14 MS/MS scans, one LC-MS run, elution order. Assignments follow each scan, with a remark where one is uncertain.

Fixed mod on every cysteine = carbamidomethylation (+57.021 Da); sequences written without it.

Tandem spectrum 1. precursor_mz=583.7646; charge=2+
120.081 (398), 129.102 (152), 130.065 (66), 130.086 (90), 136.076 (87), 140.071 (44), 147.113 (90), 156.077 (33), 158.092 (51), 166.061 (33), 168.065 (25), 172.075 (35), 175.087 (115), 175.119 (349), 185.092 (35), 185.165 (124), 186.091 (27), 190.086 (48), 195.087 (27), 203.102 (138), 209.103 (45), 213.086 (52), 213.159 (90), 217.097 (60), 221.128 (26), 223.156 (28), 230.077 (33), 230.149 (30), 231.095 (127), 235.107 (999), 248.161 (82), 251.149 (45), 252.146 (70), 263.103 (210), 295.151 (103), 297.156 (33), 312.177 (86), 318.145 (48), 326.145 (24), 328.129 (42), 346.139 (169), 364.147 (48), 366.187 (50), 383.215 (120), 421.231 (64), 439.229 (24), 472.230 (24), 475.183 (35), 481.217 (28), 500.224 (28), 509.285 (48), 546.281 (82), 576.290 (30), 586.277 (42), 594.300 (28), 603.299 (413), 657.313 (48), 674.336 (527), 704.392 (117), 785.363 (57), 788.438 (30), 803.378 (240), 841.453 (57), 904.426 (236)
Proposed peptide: DFTEAGYAHR
Certainty: firm, 99%
Error: -0.5 ppm
Intensity explained: 70%
Bonds covered: 8 of 9
Protein: Peptidase T (pepT, B4EU85)
Neutral mass: 1165.515 Da
Residues the ladder does not order: D1-F2
Assigned peaks: imm. F = 120.081, imm. Y = 136.076, y1-NH3 = 158.092, y1 = 175.119, internal TE-CO = 203.102, internal AH = 209.103, internal TE-H2O = 213.086, internal TE = 231.095, a2 = 235.107, b2 = 263.103, y2-NH3 = 295.151, y2 = 312.177, b3-H2O = 346.139, b3 = 364.147, y3-NH3 = 366.187, y3 = 383.215, b4-H2O = 475.183, y4 = 546.281, y5-NH3 = 586.277, y5 = 603.299, y6-NH3 = 657.313, y6 = 674.336, y7-H2O = 785.363, y7 = 803.378, y8 = 904.426

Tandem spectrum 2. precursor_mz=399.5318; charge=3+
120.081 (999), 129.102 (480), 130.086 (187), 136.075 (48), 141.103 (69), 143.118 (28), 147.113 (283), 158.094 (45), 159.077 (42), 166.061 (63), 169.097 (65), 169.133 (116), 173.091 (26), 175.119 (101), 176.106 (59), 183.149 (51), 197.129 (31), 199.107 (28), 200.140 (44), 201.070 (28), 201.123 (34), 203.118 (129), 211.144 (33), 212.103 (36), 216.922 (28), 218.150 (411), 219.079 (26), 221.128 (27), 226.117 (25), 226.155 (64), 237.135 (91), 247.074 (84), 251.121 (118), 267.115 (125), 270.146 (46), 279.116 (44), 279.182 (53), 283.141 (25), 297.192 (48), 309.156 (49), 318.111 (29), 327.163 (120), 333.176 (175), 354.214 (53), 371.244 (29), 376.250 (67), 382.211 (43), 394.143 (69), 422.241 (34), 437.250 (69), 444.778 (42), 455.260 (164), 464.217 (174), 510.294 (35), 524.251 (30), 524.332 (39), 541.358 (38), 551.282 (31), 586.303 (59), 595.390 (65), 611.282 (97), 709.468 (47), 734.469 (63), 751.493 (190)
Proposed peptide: KPATGMFMDAK
Certainty: firm, 99%
Error: +0.5 ppm
Intensity explained: 67%
Bonds covered: 8 of 10
Protein: D,D-heptose 1,7-bisphosphate phosphatase (gmhB, B4F243)
Neutral mass: 1195.574 Da
Residues the ladder does not order: K1-P2, T4-G5
Assigned peaks: imm. F = 120.081, y1-H2O = 129.102, y1-NH3 = 130.086, internal PA-CO = 141.103, y1 = 147.113, internal TG = 159.077, internal PA = 169.097, internal AT = 173.091, y2-H2O = 200.140, y2-NH3 = 201.123, y2 = 218.150, internal MD-CO = 219.079, b2 = 226.155, internal MD = 247.074, internal MF-CO = 251.121, internal PAT = 270.146, internal MF = 279.116, b3-H2O = 279.182, b3 = 297.192, internal MDA = 318.111, internal PATG = 327.163, y3 = 333.176, internal FMD = 394.143, b5-H2O = 437.250, b5 = 455.260, y4 = 464.217, b6 = 586.303, y5 = 611.282

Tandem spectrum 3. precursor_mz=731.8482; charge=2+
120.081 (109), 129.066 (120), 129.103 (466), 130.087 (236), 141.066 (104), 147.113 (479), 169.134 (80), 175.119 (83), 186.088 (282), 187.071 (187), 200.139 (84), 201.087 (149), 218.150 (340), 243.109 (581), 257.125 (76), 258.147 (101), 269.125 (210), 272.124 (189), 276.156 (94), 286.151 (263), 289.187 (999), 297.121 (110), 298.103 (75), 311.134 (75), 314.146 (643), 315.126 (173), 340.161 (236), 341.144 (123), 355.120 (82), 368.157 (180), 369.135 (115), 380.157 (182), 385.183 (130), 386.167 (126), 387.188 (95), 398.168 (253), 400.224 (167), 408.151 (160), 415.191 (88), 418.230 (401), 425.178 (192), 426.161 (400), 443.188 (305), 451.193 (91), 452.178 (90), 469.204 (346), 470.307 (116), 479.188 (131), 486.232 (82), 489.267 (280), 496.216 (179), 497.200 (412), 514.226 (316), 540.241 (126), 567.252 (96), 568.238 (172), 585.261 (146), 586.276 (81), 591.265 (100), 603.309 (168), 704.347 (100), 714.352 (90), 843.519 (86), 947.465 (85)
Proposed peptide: ADESLDKLADEEK
Certainty: good, 90%
Error: -1.1 ppm
Intensity explained: 16%
Bonds covered: 6 of 12
Protein: Chaperone protein HtpG (htpG, B4F1Q3)
Neutral mass: 1461.682 Da
Residues the ladder does not order: A1-D2, E3-L5, D6-K7, A9-E11
Assigned peaks: y1-H2O = 129.103, y1-NH3 = 130.087, y1 = 147.113, b2 = 187.071, y2-H2O = 258.147, y2 = 276.156, b3-H2O = 298.103, y3-H2O = 387.188, y5 = 591.265, y6 = 704.347, y8 = 947.465

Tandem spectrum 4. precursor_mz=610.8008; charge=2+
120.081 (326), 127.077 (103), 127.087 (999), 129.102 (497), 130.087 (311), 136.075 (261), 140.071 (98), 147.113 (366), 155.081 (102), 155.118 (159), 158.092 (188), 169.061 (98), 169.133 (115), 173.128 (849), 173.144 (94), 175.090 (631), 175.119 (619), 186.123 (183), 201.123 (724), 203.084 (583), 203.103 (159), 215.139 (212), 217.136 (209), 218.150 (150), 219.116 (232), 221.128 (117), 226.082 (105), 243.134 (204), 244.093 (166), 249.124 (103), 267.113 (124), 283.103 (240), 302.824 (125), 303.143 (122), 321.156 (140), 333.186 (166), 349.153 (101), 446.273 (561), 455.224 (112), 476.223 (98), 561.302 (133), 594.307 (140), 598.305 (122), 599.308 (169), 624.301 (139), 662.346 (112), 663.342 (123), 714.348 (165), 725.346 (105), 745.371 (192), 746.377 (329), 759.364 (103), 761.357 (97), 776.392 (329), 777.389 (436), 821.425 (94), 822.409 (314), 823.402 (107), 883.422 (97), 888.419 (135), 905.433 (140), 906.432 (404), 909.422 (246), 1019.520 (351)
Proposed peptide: AMLENTDLSAR
Certainty: firm, 99%
Error: +0.3 ppm
Intensity explained: 24%
Bonds covered: 8 of 10
Protein: ATP-dependent protease subunit HslV (hslV, B4F172)
Neutral mass: 1219.587 Da
Residues the ladder does not order: A1-M2, S9-A10
Assigned peaks: y1-NH3 = 158.092, a2 = 175.090, y1 = 175.119, b2 = 203.084, y3 = 333.186, y4 = 446.273, y5 = 561.302, y6 = 662.346, y7-NH3 = 759.364, y7 = 776.392, b8 = 888.419, y8 = 905.433

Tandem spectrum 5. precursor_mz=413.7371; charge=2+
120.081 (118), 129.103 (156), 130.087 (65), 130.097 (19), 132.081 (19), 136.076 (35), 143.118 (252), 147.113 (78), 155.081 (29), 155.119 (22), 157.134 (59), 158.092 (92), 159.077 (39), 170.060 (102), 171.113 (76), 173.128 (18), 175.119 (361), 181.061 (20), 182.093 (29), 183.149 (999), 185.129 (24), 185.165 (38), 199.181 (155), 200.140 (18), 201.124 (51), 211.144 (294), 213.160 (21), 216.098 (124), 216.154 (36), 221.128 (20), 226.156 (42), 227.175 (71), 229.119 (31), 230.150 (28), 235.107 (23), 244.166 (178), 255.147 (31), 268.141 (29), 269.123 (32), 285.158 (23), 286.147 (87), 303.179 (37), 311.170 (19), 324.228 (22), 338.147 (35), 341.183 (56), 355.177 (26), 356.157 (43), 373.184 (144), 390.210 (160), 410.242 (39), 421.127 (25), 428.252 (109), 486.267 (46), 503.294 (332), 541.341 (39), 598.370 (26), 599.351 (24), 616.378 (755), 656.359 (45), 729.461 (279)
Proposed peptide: GLDIPSPK
Certainty: good, 90%
Error: +0.0 ppm
Intensity explained: 17%
Bonds covered: 4 of 7
Protein: Phage protein (PMI0817, B4ET85)
Neutral mass: 825.460 Da
Residues the ladder does not order: G1-L2, D3-I4, P5-S6
Assigned peaks: y1-H2O = 129.103, y1-NH3 = 130.087, a2 = 143.118, y1 = 147.113, b2 = 171.113, y2-H2O = 226.156, y2 = 244.166, y4-H2O = 410.242, y4 = 428.252, y6 = 656.359

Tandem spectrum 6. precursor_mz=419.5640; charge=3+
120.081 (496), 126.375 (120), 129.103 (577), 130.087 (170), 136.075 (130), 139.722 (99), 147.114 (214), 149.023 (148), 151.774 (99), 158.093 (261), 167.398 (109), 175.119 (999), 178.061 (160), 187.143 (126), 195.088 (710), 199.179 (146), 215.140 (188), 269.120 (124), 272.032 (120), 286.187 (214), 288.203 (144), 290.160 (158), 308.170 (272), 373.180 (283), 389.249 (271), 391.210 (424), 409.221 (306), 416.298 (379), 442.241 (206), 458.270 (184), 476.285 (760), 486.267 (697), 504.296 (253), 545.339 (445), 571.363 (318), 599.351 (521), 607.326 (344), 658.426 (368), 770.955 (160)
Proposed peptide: GHLTLQMSTLR
Certainty: firm, 99%
Error: -0.4 ppm
Intensity explained: 46%
Bonds covered: 8 of 10
Protein: Phenylalanine--tRNA ligase alpha subunit (pheS, B4ETL0)
Neutral mass: 1255.670 Da
Residues the ladder does not order: G1-H2, L5-Q6
Assigned peaks: y1-NH3 = 158.093, y1 = 175.119, internal LT-CO = 187.143, b2 = 195.088, internal LT = 215.140, y2 = 288.203, b3-H2O = 290.160, b3 = 308.170, y3 = 389.249, b7++ = 391.210, b4 = 409.221, y4-H2O = 458.270, y4 = 476.285, b5-H2O = 504.296, y5 = 607.326

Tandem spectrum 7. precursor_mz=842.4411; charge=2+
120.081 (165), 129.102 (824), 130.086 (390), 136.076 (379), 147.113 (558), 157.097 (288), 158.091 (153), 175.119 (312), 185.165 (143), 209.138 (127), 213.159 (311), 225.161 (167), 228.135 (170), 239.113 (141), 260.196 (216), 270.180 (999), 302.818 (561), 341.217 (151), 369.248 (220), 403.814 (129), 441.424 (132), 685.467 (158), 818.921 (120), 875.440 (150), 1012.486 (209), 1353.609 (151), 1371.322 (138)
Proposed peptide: GVIVAMTHTEAENAIK
Certainty: good, 90%
Error: +0.9 ppm
Intensity explained: 57%
Bonds covered: 6 of 15
Protein: Phosphoribosylamine--glycine ligase (purD, B4EYT3)
Neutral mass: 1682.868 Da
Residues the ladder does not order: G1-V2, A5-H8, T9-A14
Assigned peaks: a2 = 129.102, y1-NH3 = 130.086, y1 = 147.113, b2 = 157.097, internal VI-CO = 185.165, internal VI = 213.159, internal TH = 239.113, y2 = 260.196, b3 = 270.180, b4 = 369.248, y8 = 875.440

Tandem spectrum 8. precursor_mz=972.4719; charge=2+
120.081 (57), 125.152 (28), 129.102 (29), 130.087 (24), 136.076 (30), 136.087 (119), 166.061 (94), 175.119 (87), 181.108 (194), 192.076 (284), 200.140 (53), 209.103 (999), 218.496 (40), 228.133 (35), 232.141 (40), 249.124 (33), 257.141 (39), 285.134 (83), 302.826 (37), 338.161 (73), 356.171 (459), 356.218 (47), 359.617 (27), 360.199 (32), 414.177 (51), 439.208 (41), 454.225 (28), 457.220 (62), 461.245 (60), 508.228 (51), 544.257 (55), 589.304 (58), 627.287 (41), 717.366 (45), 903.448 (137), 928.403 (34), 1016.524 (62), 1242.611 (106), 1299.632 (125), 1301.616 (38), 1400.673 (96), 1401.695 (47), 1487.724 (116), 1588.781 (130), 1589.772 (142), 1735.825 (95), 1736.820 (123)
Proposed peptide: AHFTSTGPEIWQQTQGR
Certainty: firm, 99%
Error: +0.3 ppm
Intensity explained: 77%
Bonds covered: 14 of 16
Protein: Cysteine synthase (cysM, B4EZR9)
Neutral mass: 1942.929 Da
Residues the ladder does not order: A1-H2, P8-E9
Assigned peaks: imm. F = 120.081, y1 = 175.119, a2 = 181.108, b2 = 209.103, y2 = 232.141, internal FT = 249.124, internal HF-CO = 257.141, internal HF = 285.134, b3-H2O = 338.161, b3 = 356.171, y3 = 360.199, b4-H2O = 439.208, b4 = 457.220, y4 = 461.245, b5 = 544.257, y5 = 589.304, b6-H2O = 627.287, y6 = 717.366, y7 = 903.448, b9 = 928.403, y8 = 1016.524, y10 = 1242.611, y11 = 1299.632, y12 = 1400.673, y13 = 1487.724, y14 = 1588.781, y14 M+1 = 1589.772, y15 = 1735.825, y15 M+1 = 1736.820

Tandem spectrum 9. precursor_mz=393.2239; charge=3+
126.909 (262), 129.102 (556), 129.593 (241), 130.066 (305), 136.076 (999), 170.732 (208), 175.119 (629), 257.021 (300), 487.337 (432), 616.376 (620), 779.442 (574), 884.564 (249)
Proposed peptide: LGDIYEALKR
Certainty: good, 90%
Error: -0.3 ppm
Intensity explained: 61%
Bonds covered: 4 of 9
Protein: 2-oxoglutarate dehydrogenase E1 component (sucA, B4ESQ9)
Neutral mass: 1176.650 Da
Residues the ladder does not order: L1-I4, A7-K9
Assigned peaks: imm. Y = 136.076, y1 = 175.119, y4 = 487.337, y5 = 616.376, y6 = 779.442

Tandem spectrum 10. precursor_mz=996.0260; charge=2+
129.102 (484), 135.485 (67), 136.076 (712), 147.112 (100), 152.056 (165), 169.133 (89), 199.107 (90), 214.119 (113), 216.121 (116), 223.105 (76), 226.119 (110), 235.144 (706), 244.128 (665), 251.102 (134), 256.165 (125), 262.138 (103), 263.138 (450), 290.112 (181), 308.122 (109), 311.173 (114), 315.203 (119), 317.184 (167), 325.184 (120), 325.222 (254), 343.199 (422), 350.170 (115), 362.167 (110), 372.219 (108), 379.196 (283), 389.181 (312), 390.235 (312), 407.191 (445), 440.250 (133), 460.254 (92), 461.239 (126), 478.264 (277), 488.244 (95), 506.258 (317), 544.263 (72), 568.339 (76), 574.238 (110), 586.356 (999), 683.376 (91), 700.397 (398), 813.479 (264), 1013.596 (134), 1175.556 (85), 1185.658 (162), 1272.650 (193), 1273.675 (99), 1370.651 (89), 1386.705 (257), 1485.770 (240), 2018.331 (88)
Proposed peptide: VYSGVVNSGDTVLNPVKDK
Certainty: firm, 99%
Error: +0.2 ppm
Intensity explained: 83%
Bonds covered: 13 of 18
Protein: Elongation factor G (fusA, B4EYV7)
Neutral mass: 1990.037 Da
Residues the ladder does not order: V1-Y2, N7-S8, G9-D10, T11-V12, P15-V16
Assigned peaks: y1-H2O = 129.102, imm. Y = 136.076, y1 = 147.112, internal VN = 214.119, internal YS-CO = 223.105, a2 = 235.144, y2-H2O = 244.128, internal YS = 251.102, internal GVV = 256.165, y2 = 262.138, b2 = 263.138, internal YSG-H2O = 290.112, internal YSG = 308.122, internal NPV = 311.173, internal LNP = 325.184, internal PVK = 325.222, internal VKD = 343.199, b3 = 350.170, y3-H2O = 372.219, a4 = 379.196, b4-H2O = 389.181, y3 = 390.235, b4 = 407.191, internal PVKD = 440.250, a5 = 478.264, b5-H2O = 488.244, b5 = 506.258, y5-H2O = 568.339, y5 = 586.356, y6-NH3 = 683.376, y6 = 700.397, y7 = 813.479, y9 = 1013.596, y11 = 1185.658, y13 = 1386.705, y14 = 1485.770

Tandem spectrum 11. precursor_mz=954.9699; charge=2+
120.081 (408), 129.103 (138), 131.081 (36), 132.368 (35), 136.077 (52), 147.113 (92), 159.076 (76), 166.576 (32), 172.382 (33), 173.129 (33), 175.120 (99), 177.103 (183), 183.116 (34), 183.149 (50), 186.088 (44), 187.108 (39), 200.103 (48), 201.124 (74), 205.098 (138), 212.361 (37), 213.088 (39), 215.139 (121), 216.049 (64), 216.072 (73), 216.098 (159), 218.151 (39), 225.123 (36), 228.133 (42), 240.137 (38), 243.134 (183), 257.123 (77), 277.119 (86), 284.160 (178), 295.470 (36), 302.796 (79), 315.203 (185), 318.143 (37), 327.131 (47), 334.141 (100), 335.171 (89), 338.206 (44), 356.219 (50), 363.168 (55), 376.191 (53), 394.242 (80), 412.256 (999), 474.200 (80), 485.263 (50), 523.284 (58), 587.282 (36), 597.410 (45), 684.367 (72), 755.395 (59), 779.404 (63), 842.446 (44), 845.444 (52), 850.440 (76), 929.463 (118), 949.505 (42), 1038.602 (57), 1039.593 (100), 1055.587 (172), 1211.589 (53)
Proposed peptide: SAGFELFDISSAGSQPPAK
Certainty: firm, 99%
Error: -0.7 ppm
Intensity explained: 63%
Bonds covered: 10 of 18
Protein: P-type Zn(2+) transporter (ppaA, B4EWZ9)
Neutral mass: 1907.925 Da
Residues the ladder does not order: S1-A2, E5-I9, S11-A12, G13-Q15
Assigned peaks: imm. F = 120.081, y1-H2O = 129.103, a2 = 131.081, y1 = 147.113, b2 = 159.076, internal GF-CO = 177.103, y2-NH3 = 201.124, internal GF = 205.098, internal EL-CO = 215.139, b3 = 216.098, y2 = 218.151, internal EL-H2O = 225.123, internal EL = 243.134, internal FE = 277.119, y3 = 315.203, internal GFE = 334.141, a4 = 335.171, b4 = 363.168, y4-H2O = 394.242, y4 = 412.256, b5-H2O = 474.200, y5-NH3 = 523.284, b6-H2O = 587.282, y7 = 684.367, y9 = 842.446, y10 = 929.463

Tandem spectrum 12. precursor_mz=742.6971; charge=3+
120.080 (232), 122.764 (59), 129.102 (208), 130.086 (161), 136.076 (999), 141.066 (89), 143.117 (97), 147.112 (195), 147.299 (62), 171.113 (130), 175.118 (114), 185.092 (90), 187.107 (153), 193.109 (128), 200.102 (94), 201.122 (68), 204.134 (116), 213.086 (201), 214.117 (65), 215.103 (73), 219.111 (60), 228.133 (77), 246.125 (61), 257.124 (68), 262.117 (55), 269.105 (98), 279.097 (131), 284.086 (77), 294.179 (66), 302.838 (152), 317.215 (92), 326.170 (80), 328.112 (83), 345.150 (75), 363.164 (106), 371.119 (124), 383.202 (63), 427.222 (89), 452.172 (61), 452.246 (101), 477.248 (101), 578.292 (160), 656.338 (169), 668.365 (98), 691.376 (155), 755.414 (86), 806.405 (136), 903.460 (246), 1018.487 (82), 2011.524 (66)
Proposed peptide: VALGGAQAYYDVDPDLTCLGK
Certainty: firm, 99%
Error: +0.9 ppm
Intensity explained: 65%
Bonds covered: 11 of 20
Protein: Glutamate-1-semialdehyde 2,1-aminomutase (hemL, B4EUE1)
Neutral mass: 2225.069 Da
Residues the ladder does not order: V1-A2, L3-A8, Y9-V12
Assigned peaks: y1-H2O = 129.102, y1-NH3 = 130.086, imm. Y = 136.076, a2 = 143.117, y1 = 147.112, b2 = 171.113, internal DP-CO = 185.092, y2-NH3 = 187.107, internal AQ = 200.102, y2 = 204.134, internal DP = 213.086, internal DV = 215.103, internal LGG = 228.133, internal GAQ = 257.124, internal YD = 279.097, y3 = 317.215, internal PDL = 326.170, internal DPD = 328.112, internal QAY = 363.164, y4 = 477.248, y5 = 578.292, b8 = 668.365, y6 = 691.376, y7 = 806.405, y8 = 903.460, y9 = 1018.487

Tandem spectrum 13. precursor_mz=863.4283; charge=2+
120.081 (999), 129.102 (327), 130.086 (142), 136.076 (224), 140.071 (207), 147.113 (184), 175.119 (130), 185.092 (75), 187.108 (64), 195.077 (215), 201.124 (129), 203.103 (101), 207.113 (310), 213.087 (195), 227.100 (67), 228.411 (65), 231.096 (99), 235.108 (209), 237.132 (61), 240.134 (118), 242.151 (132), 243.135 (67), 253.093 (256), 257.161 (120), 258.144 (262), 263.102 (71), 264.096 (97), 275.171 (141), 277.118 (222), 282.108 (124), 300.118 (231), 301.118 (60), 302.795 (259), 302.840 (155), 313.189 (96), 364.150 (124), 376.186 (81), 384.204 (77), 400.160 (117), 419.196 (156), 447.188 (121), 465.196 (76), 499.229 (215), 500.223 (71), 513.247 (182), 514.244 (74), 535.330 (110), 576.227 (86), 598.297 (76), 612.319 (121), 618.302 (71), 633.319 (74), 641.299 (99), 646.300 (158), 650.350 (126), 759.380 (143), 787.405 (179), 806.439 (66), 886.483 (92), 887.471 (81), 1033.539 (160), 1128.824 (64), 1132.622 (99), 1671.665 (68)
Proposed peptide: ETSFEVFVHDFIQK
Certainty: firm, 99%
Error: +0.6 ppm
Intensity explained: 50%
Bonds covered: 10 of 13
Protein: Phage protein (PMI3474, B4F2P1)
Neutral mass: 1724.842 Da
Residues the ladder does not order: E1-T2, S3-F4, F11-I12
Assigned peaks: imm. F = 120.081, y1-H2O = 129.102, y1-NH3 = 130.086, y1 = 147.113, a2 = 203.103, b2-H2O = 213.087, b2 = 231.096, y2-H2O = 257.161, y2-NH3 = 258.144, y2 = 275.171, b3-H2O = 300.118, internal SFE = 364.150, internal FEV = 376.186, internal FVH = 384.204, internal HDF = 400.160, b4-H2O = 447.188, b4 = 465.196, internal FVHD = 499.229, internal HDFI = 513.247, y4 = 535.330, b5-H2O = 576.227, y5-NH3 = 633.319, y5 = 650.350, y6 = 787.405, y7 = 886.483, y8 = 1033.539, y9 = 1132.622

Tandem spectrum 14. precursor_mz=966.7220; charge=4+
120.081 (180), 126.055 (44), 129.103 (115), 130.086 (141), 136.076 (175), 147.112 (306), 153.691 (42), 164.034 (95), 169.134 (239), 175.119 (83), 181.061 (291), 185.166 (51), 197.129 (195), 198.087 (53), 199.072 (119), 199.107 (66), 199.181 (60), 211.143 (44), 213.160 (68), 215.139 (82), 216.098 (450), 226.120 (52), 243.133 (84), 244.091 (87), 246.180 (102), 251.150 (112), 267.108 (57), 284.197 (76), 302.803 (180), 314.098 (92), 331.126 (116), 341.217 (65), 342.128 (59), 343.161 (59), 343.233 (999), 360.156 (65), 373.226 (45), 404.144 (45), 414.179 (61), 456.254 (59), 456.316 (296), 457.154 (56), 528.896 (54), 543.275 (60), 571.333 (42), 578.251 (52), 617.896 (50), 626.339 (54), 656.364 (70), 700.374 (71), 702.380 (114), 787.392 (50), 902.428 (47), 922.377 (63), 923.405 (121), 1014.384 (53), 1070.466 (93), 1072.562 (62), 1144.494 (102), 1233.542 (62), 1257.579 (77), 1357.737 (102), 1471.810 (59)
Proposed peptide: SQDNSSDVFEHLLPEDDTLNHLSDINLIMDIPVK
Certainty: tentative, 60%
Neutral mass: 3862.859 Da
Assigned peaks: imm. F = 120.081, y1-H2O = 129.103, y1-NH3 = 130.086, y1 = 147.112, internal PV-CO = 169.134, internal PV = 197.129, b2-H2O = 198.087, b2-NH3 = 199.072, internal LP = 211.143, internal TL = 215.139, b2 = 216.098, internal QD = 244.091, y2 = 246.180, internal HL = 251.150, internal EH = 267.108, b3-NH3 = 314.098, b3 = 331.126, internal INL = 341.217, internal PED = 342.128, internal DIN = 343.161, y3 = 343.233, internal IMD = 360.156, internal FEH = 414.179, y4 = 456.316, internal PEDD = 457.154, y6 = 702.380, y12 = 1357.737

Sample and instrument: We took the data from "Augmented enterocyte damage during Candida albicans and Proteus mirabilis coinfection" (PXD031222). The study's record names Candida albicans and Proteus mirabilis HI4320. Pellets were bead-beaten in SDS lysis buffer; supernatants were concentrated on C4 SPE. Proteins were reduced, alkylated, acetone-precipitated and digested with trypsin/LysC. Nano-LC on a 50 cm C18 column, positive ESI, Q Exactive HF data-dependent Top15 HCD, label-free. Conditions of this sample: strain: HI4320; medium: KBM cell culture medium; treatment: none (unconditioned medium); time: 5 h. Cleavage enzyme: trypsin. The instrument used was Q Exactive HF.